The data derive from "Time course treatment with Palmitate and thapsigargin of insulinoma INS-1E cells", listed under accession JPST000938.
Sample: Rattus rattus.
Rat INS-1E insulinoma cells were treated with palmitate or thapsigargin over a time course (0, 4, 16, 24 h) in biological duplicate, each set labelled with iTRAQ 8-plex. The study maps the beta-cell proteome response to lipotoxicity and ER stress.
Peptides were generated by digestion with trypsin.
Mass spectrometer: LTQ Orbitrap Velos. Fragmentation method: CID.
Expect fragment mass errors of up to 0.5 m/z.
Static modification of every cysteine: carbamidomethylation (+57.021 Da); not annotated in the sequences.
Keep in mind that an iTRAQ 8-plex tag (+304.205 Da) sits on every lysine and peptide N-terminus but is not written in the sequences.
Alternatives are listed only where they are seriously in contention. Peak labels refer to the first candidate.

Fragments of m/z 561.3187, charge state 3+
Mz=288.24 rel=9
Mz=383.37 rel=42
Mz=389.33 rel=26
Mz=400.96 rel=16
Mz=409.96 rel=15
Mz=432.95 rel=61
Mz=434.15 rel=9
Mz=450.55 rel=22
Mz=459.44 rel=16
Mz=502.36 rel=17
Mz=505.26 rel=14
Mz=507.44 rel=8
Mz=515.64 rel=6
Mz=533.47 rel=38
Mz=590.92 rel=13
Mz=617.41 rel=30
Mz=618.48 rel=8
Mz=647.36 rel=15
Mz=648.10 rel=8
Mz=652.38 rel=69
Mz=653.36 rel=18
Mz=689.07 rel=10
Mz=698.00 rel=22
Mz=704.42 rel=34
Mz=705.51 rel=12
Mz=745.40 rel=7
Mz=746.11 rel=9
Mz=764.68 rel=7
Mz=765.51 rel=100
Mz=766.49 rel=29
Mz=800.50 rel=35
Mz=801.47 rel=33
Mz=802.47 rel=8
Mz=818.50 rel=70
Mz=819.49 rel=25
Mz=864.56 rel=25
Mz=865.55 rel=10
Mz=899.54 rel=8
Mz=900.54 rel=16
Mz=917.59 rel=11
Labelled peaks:
288.24  y2 +LR
389.33  y3 +T
502.36  y4 +L
617.41  y5 +D
704.42  y6 +S
818.50  y7 +N
409.96  y7²⁺
917.59  y8 +V
459.44  y8²⁺
515.64  y9²⁺ +L
505.26  b2 +EA
652.38  b3 +F
765.51  b4 +L
383.37  b4²⁺
864.56  b5 +V
432.95  b5²⁺
533.47  b7²⁺ +NS
590.92  b8²⁺ +D
647.36  b9²⁺ +L
698.00  b10²⁺ +T
400.96  y7-H2O²⁺
899.54  y8-H2O
900.54  y8-NH3
689.07  b10-H2O²⁺
745.40  b11-H2O²⁺
618.48  y5 isotope
653.36  b3 isotope
705.51  y6 isotope
766.49  b4 isotope
819.49  y7 isotope
865.55  b5 isotope
Sequences that fit:
* EAFLVNSDLTLR | 99%
PTMs: only the fixed ones; Elemental formula: C68[13C]7H124N19[15N]O23; Share of listed intensity explained: 85%; Cleavages seen: 9 of 11; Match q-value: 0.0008; Protein match: Origin recognition complex subunit 2 (Orc2, Q75PQ8); Position in protein: 520-531; Order taken from the database: E1-A2, L11-R12